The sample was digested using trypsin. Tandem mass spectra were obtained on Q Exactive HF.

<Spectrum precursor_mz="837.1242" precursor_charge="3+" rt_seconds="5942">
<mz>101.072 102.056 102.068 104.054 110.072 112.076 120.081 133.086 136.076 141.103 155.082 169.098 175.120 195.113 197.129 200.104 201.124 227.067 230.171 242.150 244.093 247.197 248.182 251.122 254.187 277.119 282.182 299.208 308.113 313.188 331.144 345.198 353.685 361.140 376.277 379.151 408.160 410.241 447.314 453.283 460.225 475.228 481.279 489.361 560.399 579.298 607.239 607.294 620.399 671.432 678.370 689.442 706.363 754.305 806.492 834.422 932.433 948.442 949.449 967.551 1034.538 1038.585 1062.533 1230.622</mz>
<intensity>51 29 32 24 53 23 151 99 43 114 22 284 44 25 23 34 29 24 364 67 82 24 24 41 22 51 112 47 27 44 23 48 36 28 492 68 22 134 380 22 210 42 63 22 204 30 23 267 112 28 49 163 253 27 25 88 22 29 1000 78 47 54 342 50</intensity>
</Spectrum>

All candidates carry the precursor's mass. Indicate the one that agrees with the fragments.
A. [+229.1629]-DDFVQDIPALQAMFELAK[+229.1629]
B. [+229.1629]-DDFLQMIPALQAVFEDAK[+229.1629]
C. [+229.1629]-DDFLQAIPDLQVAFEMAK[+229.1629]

Candidate A: [+229.1629]-DDFVQDIPALQAMFELAK[+229.1629]. Matched b and y ions by option: 14 for A, 5 for B and 5 for C.

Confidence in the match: firm, 99%
Annotated peaks: 949.449 = b6, 376.277 = y1, 447.314 = y2, 230.171 = cleaved tag, 1062.533 = b7, 169.098 = int. PA, 607.294 = b3, 706.363 = b4, 460.225 = b2, 560.399 = y3, 689.442 = y4, 120.081 = imm(F), 410.241 = y5-NH3^2, 141.103 = int. PA-CO, 282.182 = int. IPA, 834.422 = b5, 244.093 = int. QD, 967.551 = y6, 242.150 = int. LQ, 481.279 = int. PALQA, 1038.585 = y7, 277.119 = int. FE, 101.072 = imm(Q), 1230.622 = b9, 678.370 = a4, 345.198 = b1, 1034.538 = a7, 313.188 = int. ALQ, 200.104 = int. QA, 579.298 = a3, 102.056 = imm(E), 671.432 = y4-H2O, 104.054 = imm(M), 331.144 = int. QAM, 408.160 = int. MFE